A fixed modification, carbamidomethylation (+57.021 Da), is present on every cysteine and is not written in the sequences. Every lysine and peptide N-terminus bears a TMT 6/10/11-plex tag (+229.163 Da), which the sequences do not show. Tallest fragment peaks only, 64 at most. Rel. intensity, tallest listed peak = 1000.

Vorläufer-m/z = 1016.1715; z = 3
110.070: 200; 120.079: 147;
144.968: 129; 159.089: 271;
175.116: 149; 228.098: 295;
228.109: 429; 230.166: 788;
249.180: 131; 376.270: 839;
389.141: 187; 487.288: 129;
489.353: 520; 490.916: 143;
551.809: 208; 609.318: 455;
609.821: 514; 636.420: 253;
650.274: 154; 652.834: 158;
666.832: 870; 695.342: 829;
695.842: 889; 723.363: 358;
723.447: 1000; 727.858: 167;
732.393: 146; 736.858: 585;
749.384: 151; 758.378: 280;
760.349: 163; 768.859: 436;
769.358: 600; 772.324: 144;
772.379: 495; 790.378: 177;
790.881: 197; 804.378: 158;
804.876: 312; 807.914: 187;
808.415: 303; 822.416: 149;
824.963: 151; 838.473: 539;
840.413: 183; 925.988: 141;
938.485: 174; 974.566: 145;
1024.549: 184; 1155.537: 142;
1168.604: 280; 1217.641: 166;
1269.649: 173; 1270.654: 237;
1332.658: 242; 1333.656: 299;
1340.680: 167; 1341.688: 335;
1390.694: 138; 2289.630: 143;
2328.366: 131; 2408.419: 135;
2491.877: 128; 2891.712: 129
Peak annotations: {"376.270": "y1 +K", "489.353": "y2 +L", "636.420": "y3 +F", "723.447": "y4 +S", "838.473": "y5 +D", "1024.549": "y6 +W", "1168.604": "y8 +GS", "1269.649": "y9 +T", "1340.680": "y10 +A", "732.393": "b4", "551.809": "b8++", "1217.641": "b9 +D", "609.318": "b9++", "1332.658": "b10 +D", "666.832": "b10++", "695.342": "b11++ +G", "768.859": "b12++ +M[Oxidation]", "804.378": "b13++ +A", "760.349": "b12-NH3++", "389.141": "internal-SWD", "120.079": "imm(F)", "159.089": "imm(W)", "230.166": "whole tag", "609.821": "b9++ 13C", "695.842": "b11++ 13C", "769.358": "b12++ 13C", "1270.654": "y9 13C", "1333.656": "b10 13C"}
Peptide call: RVSCLGVTDDGM[Oxidation]AVATGSWDSFLK (high)
Calculated mass: 3045.5305 Da
Mass error: -12.4 ppm
Intensity explained: 61%
Bonds covered: 16 of 23

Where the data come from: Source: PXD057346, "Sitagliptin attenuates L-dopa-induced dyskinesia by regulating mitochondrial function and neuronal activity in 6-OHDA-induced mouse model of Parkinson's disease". Organism(s): Mus musculus. Recorded for this sample: run type: fraction series; material: striatum; mixed conditions: vehicle + L-dopa and sitagliptin + L-dopa; fraction: fraction 11. The digest was prepared with trypsin. Fragment spectra were generated by HCD and measured on Orbitrap Exploris 240.